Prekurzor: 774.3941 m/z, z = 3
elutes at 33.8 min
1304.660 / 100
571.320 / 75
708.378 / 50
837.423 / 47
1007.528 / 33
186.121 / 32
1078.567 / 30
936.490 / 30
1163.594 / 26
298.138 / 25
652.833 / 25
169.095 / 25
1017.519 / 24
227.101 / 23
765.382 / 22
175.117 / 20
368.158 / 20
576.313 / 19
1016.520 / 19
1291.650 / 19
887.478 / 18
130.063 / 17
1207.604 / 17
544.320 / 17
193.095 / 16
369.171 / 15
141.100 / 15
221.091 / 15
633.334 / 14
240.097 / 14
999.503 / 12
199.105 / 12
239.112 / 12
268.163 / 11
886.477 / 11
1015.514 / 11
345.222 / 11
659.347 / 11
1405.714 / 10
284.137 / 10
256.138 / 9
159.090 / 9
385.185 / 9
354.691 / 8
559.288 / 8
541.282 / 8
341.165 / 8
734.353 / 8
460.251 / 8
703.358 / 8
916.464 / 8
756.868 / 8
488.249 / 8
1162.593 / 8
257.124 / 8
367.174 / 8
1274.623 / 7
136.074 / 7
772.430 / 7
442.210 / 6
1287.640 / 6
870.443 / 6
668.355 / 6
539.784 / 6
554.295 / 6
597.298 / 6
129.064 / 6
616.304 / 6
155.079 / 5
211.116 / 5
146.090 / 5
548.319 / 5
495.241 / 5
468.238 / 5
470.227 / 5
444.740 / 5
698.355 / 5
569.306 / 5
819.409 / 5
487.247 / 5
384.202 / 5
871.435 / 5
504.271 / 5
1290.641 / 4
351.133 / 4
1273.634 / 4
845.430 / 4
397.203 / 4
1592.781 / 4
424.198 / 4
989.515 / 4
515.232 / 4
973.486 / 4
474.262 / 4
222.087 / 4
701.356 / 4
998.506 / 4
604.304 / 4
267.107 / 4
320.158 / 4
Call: GYVK[Carbamidomethyl]AGPWTPEAAVEHPEAVR
Estimated confidence: 0.75
Measured neutral mass: 2320.160 Da
Fragment assignments: 175.117 [y1] | 345.222 [y3] | 474.262 [y4] | 571.320 [y5] | 708.378 [y6] | 354.691 [y6^2] | 837.423 [y7] | 936.490 [y8] | 1007.528 [y9] | 504.271 [y9^2] | 1078.567 [y10] | 539.784 [y10^2] | 1207.604 [y11] | 604.304 [y11^2] | 1304.660 [y12] | 652.833 [y12^2] | 1405.714 [y13] | 703.358 [y13^2] | 221.091 [b2] | 320.158 [b3] | 576.313 [b5] | 633.334 [b6] | 916.464 [b8] | 1017.519 [b9] | 554.295 [y5-NH3] | 819.409 [y7-H2O] | 989.515 [y9-H2O] | 1287.640 [y12-NH3] | 488.249 [b4-NH3] | 559.288 [b5-NH3] | 616.304 [b6-NH3] | 999.503 [b9-H2O] | 734.353 [b14-NH3^2] | 193.095 [a2] | 548.319 [a5] | 227.101 [int(PE)] | 239.112 [int(EH-CO)] | 267.107 [int(EH)] | 284.137 [int(PW)] | 298.138 [int(PEA)] | 367.174 [int(PWT-H2O)] | 385.185 [int(PWT)] | 442.210 [int(GPWT)] | 136.074 [Imm-Y] | 159.090 [Imm-W]

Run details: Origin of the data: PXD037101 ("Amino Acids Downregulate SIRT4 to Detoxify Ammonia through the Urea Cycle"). Sampled organism(s): Mus musculus. The sample: material: liver; extract: carbamyl-lysine peptide immunoenrichment. Peptides were produced with trypsin as the protease. Spectra were acquired by HCD fragmentation; the instrument was Orbitrap Fusion Lumos.